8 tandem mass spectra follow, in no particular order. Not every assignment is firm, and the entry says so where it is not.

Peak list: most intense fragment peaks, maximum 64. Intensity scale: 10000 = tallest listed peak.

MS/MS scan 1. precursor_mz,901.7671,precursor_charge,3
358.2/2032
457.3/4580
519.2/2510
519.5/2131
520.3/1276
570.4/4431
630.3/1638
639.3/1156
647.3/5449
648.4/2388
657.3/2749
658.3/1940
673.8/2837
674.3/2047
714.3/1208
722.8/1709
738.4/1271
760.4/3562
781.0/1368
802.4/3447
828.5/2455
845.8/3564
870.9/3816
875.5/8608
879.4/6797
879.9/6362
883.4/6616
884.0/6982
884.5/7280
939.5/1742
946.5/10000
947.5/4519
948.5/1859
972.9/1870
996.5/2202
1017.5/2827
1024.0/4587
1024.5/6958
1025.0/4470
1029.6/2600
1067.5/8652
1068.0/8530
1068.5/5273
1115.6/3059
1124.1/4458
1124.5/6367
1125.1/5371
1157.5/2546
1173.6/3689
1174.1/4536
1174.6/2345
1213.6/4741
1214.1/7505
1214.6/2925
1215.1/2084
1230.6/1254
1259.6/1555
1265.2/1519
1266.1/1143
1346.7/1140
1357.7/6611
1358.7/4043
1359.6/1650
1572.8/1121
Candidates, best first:
1. DEIVLSGNSVEDVSQNAADLQQICR (0.90)
Peaks accounted for:
| m/z | ion |
|---|---|
| 358.2 | b3 |
| 457.3 | b4 |
| 519.2 | y4 |
| 570.4 | b5 |
| 639.3 | b6-H2O |
| 647.3 | y5 |
| 648.4 | y5 iso1 |
| 657.3 | b6 |
| 673.8 | y12++ |
| 760.4 | y6 |
| 781.0 | y14++ |
| 828.5 | b8 |
| 845.8 | y15++ |
| 875.5 | y7 |
| 879.4 | b17++ |
| 946.5 | y8 |
| 947.5 | y8 iso1 |
| 972.9 | b19++ |
| 996.5 | b10-H2O |
| 1017.5 | y9 |
| 1024.5 | y19++ |
| 1067.5 | y20++ |
| 1124.5 | y21++ |
| 1157.5 | b22++ |
| 1174.1 | y22++ |
| 1214.1 | b23++ |
| 1259.6 | y11 |
| 1265.2 | b24++ |
| 1346.7 | y12 |
| 1357.7 | b13 |
| 1358.7 | b13 iso1 |
| 1572.8 | b15 |

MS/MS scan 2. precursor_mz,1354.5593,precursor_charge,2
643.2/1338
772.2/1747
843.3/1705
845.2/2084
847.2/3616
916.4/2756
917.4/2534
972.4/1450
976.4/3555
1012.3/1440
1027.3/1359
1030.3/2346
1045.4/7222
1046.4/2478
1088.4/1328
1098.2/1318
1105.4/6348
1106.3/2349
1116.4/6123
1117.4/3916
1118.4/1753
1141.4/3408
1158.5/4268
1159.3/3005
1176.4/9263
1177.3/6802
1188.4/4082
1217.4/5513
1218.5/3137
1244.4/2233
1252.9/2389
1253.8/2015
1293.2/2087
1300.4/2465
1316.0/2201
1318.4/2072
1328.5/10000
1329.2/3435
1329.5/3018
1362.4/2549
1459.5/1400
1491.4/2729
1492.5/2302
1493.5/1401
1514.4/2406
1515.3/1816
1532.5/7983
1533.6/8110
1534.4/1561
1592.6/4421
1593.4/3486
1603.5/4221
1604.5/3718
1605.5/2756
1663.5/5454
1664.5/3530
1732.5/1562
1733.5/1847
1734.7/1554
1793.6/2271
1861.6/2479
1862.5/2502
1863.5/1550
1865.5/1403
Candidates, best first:
1. EEVTEEQAEATEWAEENADNVEW (0.90)
Mods: none; Protein: Small ribosomal subunit protein uS2A (RPS0A, P32905); Taxon: Saccharomyces cerevisiae
Peaks accounted for:
| m/z | ion |
|---|---|
| 845.2 | b7 |
| 847.2 | y7 |
| 916.4 | b8 |
| 976.4 | y8 |
| 1027.3 | b9-H2O |
| 1045.4 | b9 |
| 1046.4 | b9 iso1 |
| 1088.4 | a10 |
| 1105.4 | y9 |
| 1106.3 | y9 iso1 |
| 1116.4 | b10 |
| 1117.4 | b10 iso1 |
| 1176.4 | y10 |
| 1177.3 | y10 iso1 |
| 1217.4 | b11 |
| 1218.5 | b11 iso1 |
| 1318.4 | a12 |
| 1328.5 | b12-H2O |
| 1362.4 | y11 |
| 1491.4 | y12 |
| 1492.5 | y12 iso1 |
| 1514.4 | b13-H2O |
| 1515.3 | b13-H2O iso1 |
| 1532.5 | b13 |
| 1533.6 | b13 iso1 |
| 1592.6 | y13 |
| 1593.4 | y13 iso1 |
| 1603.5 | b14 |
| 1604.5 | b14 iso1 |
| 1663.5 | y14 |
| 1664.5 | y14 iso1 |
| 1732.5 | b15 |
| 1733.5 | b15 iso1 |
| 1861.6 | b16 |
| 1862.5 | b16 iso1 |

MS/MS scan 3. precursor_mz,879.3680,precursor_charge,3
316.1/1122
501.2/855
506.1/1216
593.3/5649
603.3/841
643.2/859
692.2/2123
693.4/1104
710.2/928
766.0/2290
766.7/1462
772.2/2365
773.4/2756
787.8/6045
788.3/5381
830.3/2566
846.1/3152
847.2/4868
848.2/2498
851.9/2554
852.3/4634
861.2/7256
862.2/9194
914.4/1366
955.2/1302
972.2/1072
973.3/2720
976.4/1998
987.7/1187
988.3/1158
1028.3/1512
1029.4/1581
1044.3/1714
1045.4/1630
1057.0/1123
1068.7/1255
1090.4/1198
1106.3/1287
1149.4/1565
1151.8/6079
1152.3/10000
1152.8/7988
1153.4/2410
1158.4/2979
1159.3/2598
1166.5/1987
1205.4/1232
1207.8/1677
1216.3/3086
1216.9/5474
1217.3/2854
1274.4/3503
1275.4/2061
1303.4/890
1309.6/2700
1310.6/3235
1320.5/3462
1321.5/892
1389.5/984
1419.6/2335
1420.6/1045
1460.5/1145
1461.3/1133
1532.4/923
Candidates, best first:
1. EEVTEGQAEATEWAEENADNVEW (0.90)
Mods: none; Protein: Small ribosomal subunit protein uS2B (RPS0B, P46654); Taxon: Saccharomyces cerevisiae
Peaks accounted for:
| m/z | ion |
|---|---|
| 316.1 | y2-H2O |
| 766.7 | b14++ |
| 773.4 | b7 |
| 847.2 | y7 |
| 848.2 | y7 iso1 |
| 973.3 | b9 |
| 976.4 | y8 |
| 988.3 | b18++ |
| 1044.3 | b10 |
| 1152.3 | b21++ |
| 1158.4 | y10-H2O |
| 1159.3 | y10-H2O iso1 |
| 1216.9 | b22++ |
| 1274.4 | b12 |
| 1275.4 | b12 iso1 |
| 1460.5 | b13 |
| 1461.3 | b13 iso1 |

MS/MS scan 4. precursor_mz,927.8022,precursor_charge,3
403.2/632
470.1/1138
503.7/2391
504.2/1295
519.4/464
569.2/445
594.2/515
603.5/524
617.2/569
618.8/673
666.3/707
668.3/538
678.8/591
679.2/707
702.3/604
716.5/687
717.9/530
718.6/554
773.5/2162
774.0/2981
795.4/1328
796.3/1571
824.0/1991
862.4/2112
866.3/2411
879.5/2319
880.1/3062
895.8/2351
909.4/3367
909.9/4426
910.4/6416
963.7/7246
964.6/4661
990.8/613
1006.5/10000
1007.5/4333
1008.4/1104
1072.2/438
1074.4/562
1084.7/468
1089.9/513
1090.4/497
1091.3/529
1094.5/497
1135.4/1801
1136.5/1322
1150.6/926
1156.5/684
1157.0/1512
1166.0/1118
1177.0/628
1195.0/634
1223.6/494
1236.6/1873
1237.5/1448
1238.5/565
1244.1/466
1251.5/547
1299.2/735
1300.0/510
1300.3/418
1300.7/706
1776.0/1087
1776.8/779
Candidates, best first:
1. QPLIPTSLIPEENLTEPQDFESQR (0.90)
Mods: none; Protein: Protein translocation protein SEC63 (SEC63, P14906); Taxon: Saccharomyces cerevisiae
Peaks accounted for:
| m/z | ion |
|---|---|
| 503.7 | y8++ |
| 519.4 | y4 |
| 618.8 | y10++ |
| 666.3 | y5 |
| 773.5 | b14++ |
| 824.0 | b15++ |
| 879.5 | b16-H2O++ |
| 909.4 | y7 |
| 910.4 | y15++ |
| 963.7 | b9 |
| 964.6 | b9 iso1 |
| 1006.5 | y8 |
| 1007.5 | y8 iso1 |
| 1135.4 | y9 |
| 1136.5 | y9 iso1 |
| 1157.0 | y20-NH3++ or y20-H2O++ |
| 1166.0 | y20++ |
| 1236.6 | y10 |
| 1237.5 | y10 iso1 |
| 1300.7 | b12-H2O |
| 1776.0 | b16 |
| 1776.8 | b16 iso1 |

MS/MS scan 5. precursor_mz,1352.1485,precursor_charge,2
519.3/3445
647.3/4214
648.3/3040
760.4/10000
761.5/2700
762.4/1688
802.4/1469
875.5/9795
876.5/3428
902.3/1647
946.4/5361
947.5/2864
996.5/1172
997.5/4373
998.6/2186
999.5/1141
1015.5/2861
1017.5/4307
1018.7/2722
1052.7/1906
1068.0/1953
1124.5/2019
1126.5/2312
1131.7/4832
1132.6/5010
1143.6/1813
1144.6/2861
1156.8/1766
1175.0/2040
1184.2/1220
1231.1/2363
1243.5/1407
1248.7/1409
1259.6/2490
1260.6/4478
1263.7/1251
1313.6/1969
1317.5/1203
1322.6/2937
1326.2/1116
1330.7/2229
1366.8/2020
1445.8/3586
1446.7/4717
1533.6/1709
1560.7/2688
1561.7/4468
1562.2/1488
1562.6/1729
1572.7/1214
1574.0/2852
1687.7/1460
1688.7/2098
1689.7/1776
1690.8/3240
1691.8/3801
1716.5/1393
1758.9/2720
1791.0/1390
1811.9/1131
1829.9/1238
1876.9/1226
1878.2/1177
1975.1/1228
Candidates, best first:
1. DEIVLSGNSVEDVSQNAADLQQICR (0.90)
Peaks accounted for:
| m/z | ion |
|---|---|
| 519.3 | y4 |
| 647.3 | y5 |
| 760.4 | y6 |
| 761.5 | y6 iso1 |
| 875.5 | y7 |
| 876.5 | y7 iso1 |
| 946.4 | y8 |
| 947.5 | y8 iso1 |
| 996.5 | b10-H2O |
| 997.5 | b10-NH3 |
| 998.6 | b10-NH3 iso1 |
| 1017.5 | y9 |
| 1018.7 | y9 iso1 |
| 1126.5 | b11-NH3 |
| 1131.7 | y10 |
| 1143.6 | b11 |
| 1259.6 | y11 |
| 1445.8 | y13 |
| 1560.7 | y14 |
| 1572.7 | b15 |
| 1811.9 | b18-NH3 |

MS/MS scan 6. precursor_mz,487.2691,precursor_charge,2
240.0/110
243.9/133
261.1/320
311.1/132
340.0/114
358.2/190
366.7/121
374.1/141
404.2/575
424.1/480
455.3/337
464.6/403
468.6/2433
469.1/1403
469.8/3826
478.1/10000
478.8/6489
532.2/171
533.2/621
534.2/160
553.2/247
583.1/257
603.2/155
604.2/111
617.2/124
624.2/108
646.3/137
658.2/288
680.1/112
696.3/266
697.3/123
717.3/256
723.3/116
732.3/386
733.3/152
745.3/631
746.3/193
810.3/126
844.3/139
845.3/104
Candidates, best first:
1. QQALEAVSK (0.95)
Mods: none; Protein: Fimbrin (SAC6, P32599); Taxon: Saccharomyces cerevisiae
Peaks accounted for:
| m/z | ion |
|---|---|
| 404.2 | y4 |
| 424.1 | b4-NH3 |
| 478.1 | precursor-H2O++ |
| 533.2 | y5 |
| 534.2 | y5 iso1 |
| 553.2 | b5-NH3 |
| 717.3 | y7 |

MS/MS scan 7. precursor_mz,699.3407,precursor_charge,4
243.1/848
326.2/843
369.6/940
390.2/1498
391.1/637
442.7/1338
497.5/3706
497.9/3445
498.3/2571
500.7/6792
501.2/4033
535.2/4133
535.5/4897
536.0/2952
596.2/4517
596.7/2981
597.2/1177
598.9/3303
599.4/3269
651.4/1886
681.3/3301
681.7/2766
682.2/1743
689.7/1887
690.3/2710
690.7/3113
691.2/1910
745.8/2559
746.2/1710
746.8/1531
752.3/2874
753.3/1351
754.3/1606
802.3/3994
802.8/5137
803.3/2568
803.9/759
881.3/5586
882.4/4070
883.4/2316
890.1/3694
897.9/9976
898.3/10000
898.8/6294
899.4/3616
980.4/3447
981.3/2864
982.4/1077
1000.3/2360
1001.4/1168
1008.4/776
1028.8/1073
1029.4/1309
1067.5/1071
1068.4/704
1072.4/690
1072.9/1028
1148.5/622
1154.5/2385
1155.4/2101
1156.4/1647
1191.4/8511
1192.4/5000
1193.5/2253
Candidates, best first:
1. KEQQHSYVPQQHLPNPEDDITYK (0.90)
Mods: none; Protein: RNA polymerase II degradation factor 1 (DEF1, P35732); Taxon: Saccharomyces cerevisiae
Peaks accounted for:
| m/z | ion |
|---|---|
| 326.2 | b5++ |
| 369.6 | b6++ |
| 497.9 | b12+++ |
| 500.7 | b8++ |
| 535.5 | b13+++ |
| 599.4 | y15+++ |
| 651.4 | b5 |
| 681.3 | b17+++ |
| 745.8 | b12++ |
| 754.3 | y6 |
| 802.8 | b13++ |
| 898.3 | y15++ |
| 980.4 | y8 |
| 1000.3 | b8 |
| 1001.4 | b8 iso1 |
| 1029.4 | y17++ |
| 1072.9 | y18++ |
| 1191.4 | y10 |
| 1192.4 | y10 iso1 |

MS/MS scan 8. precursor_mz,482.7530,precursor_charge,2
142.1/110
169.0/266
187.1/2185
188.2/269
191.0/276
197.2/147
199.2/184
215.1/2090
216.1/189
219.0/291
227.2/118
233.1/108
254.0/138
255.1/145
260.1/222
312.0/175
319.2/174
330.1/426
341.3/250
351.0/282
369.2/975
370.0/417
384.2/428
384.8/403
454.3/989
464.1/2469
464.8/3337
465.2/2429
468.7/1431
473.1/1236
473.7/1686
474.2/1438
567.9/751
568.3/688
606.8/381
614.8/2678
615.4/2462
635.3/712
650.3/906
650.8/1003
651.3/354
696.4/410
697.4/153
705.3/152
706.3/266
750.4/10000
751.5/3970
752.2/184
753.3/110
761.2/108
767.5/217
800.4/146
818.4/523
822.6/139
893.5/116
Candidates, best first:
1. DVDFDLIK (0.55)
Peaks accounted for:
| m/z | ion |
|---|---|
| 187.1 | a2 |
| 215.1 | b2 |
| 260.1 | y2 |
| 330.1 | b3 |
| 473.7 | precursor-H2O++ |
| 635.3 | y5 |
| 705.3 | b6 |
| 750.4 | y6 |
| 751.5 | y6 iso1 |
| 800.4 | b7-H2O |
| 818.4 | b7 |

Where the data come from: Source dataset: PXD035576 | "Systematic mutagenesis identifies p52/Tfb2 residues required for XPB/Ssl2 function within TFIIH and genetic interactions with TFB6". Sample source (organism): Saccharomyces cerevisiae. The study tests which residues of the TFIIH subunit Tfb2 (p52) HubA domain are needed to hold the translocase Ssl2 (XPB) in TFIIH, using systematic mutagenesis in budding yeast lacking or carrying TFB6. Cleaved with trypsin. Data were collected on Orbitrap Eclipse. Fragments were measured at unit resolution, so match them within 0.5 m/z.